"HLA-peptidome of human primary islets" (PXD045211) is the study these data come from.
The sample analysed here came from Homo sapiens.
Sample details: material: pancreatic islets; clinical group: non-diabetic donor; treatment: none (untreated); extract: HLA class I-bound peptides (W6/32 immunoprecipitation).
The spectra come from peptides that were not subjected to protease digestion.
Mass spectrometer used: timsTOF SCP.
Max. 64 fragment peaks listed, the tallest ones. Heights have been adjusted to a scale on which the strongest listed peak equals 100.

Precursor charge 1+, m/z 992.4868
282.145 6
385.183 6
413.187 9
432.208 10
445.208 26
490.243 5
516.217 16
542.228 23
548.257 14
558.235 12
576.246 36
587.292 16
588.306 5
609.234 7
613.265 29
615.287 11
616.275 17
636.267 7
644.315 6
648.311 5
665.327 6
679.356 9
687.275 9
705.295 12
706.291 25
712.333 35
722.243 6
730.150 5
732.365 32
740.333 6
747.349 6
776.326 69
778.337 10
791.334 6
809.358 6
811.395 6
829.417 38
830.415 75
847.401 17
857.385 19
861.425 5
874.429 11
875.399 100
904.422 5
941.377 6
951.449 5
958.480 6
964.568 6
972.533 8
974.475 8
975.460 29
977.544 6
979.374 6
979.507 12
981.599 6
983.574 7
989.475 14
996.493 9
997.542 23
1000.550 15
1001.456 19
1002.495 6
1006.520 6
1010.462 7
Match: YPPSMEAVV, 99%
Modified residues: none; Precursor mass error: +11.1 ppm; Backbone bonds with an ion: 7 of 8; Residues the ladder does not order: P3-S4
Annotated peaks:
282.145 6 int PPS
385.183 6 none
413.187 9 int PPSM
432.208 10 none
445.208 26 b4
490.243 5 none
516.217 16 int PSMEA
542.228 23 int PPSME
548.257 14 a5
558.235 12 b5-18
576.246 36 b5
587.292 16 none
588.306 5 none
609.234 7 none
613.265 29 int PPSMEA
615.287 11 int PSMEAV
616.275 17 none
636.267 7 none
644.315 6 none
648.311 5 none
665.327 6 none
679.356 9 none
687.275 9 b6-18
705.295 12 b6
706.291 25 none
712.333 35 none
722.243 6 none
730.150 5 none
732.365 32 y7
740.333 6 none
747.349 6 none
776.326 69 b7
778.337 10 none
791.334 6 none
809.358 6 none
811.395 6 y8-18
829.417 38 y8
830.415 75 none
847.401 17 a8
857.385 19 b8-18
861.425 5 none
874.429 11 none
875.399 100 b8
904.422 5 none
941.377 6 none
951.449 5 none
958.480 6 none
964.568 6 none
972.533 8 none
974.475 8 precursor-18
975.460 29 precursor-17
977.544 6 none
979.374 6 none
979.507 12 none
981.599 6 none
983.574 7 none
989.475 14 none
996.493 9 none
997.542 23 none
1000.550 15 none
1001.456 19 none
1002.495 6 none
1006.520 6 none
1010.462 7 none